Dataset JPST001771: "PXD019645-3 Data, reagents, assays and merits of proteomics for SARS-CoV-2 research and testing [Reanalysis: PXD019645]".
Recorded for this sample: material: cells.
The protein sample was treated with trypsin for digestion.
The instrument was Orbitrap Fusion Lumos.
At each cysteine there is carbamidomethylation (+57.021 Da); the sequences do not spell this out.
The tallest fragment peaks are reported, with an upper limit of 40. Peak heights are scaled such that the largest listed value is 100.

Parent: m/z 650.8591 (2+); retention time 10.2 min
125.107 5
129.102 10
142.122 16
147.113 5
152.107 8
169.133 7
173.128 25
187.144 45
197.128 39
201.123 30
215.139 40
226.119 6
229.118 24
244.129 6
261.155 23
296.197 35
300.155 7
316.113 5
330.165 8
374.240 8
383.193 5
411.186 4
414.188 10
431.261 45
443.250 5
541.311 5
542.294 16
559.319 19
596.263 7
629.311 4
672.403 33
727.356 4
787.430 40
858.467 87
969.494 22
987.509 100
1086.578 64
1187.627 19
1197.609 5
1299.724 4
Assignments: 129.102: y1-H2O, 147.113: y1, 173.128: int. TV-CO, 187.144: a2, 197.128: b2-H2O, 201.123: int. TV, 215.139: b2, 229.118: int. VE, 244.129: y2-NH3, 261.155: y2, 296.197: b3-H2O, 300.155: int. VEA, 316.113: int. EAD, 330.165: int. TVE, 374.240: y3, 431.261: y4, 443.250: b4, 542.294: y5-NH3, 559.319: y5, 629.311: b6, 672.403: y6, 787.430: y7, 858.467: y8, 969.494: y9-H2O, 987.509: y9, 1086.578: y10, 1187.627: y11
Assignment: LTVEADLQGLNK (almost certain, 99%)
Calculated mass: 1299.7034 Da
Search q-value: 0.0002